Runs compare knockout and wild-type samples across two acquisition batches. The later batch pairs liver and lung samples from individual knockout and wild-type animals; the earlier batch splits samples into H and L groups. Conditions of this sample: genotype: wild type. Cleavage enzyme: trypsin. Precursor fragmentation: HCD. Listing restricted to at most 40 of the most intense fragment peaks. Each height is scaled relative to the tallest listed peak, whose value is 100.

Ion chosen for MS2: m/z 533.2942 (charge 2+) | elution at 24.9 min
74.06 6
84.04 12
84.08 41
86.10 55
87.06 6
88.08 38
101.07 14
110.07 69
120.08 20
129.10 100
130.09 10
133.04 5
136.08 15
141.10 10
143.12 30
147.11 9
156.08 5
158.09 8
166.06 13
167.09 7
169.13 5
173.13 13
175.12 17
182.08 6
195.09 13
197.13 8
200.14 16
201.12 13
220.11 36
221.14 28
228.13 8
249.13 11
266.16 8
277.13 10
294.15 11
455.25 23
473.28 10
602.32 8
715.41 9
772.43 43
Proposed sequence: (cam)-VHGLEIQGR (prob. 75%); VH(cam)GLEIQGR (prob. 5%)
Measured neutral mass: 1064.574 Da
Annotated peaks under the best match:
Imm-E-H2O	84.04
Imm-L/I	86.10
Imm-Q	101.07
Imm-H	110.07
a1	129.10
y1-NH3	158.09
internal HG-CO	167.09
y1	175.12
internal HG	195.09
a2	266.16
b2	294.15
y8++	455.25
y4	473.28
y5	602.32
y6	715.41
y7	772.43